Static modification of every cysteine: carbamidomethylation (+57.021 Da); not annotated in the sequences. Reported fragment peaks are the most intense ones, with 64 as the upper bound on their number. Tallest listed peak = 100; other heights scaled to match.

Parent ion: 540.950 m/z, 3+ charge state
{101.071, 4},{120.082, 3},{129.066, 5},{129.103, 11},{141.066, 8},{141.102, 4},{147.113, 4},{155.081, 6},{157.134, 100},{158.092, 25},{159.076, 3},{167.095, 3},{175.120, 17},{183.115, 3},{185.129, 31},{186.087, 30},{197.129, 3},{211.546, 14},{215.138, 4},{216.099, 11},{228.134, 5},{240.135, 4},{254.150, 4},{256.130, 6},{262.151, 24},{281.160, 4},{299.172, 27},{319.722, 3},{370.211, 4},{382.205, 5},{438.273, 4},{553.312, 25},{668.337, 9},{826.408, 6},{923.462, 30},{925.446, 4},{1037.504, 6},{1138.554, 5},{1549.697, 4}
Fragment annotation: 157.134 = a2, 185.129 = b2, 923.462 = y8, 186.087 = NA internal, 299.172 = b3, 553.312 = y4, 158.092 = y1-17, 175.120 = y1, 216.099 = TN internal, 668.337 = y5, 141.066 = GT-18 internal, 1037.504 = y9, 155.081 = PG internal, 826.408 = y7, 256.130 = PGT internal, 1138.554 = y10, 228.134 = LN internal, 370.211 = b4, 281.160 = b3-18, 215.138 = IT internal, 197.129 = IT-18 internal, 159.076 = GT internal
Leading candidate: ALNAITNPGTN[Deamidated]SYKR (prob. 99%)
Modifications: deamidation on N11
Formula: C69H113N21O24
Theoretical neutral mass: 1619.8267 Da
Explained intensity: 78%
Backbone bonds with an ion: 10 of 14
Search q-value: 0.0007
Organism: Cupriavidus necator

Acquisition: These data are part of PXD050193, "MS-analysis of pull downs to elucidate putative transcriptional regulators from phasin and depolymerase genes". Species: Cupriavidus necator H16. Sample conditions: strain: Re2058/pCB113 (derived from H16); material: promoter pull-down eluate from crude protein extract; medium: mineral salts medium with canola oil and urea; treatment: promoter DNA pull-down. Protease: trypsin. The mass spectrometer used for acquisition was Q Exactive HF. Peaks come from MaxQuant's processed lists, in which most multiply charged fragments are given as 1+.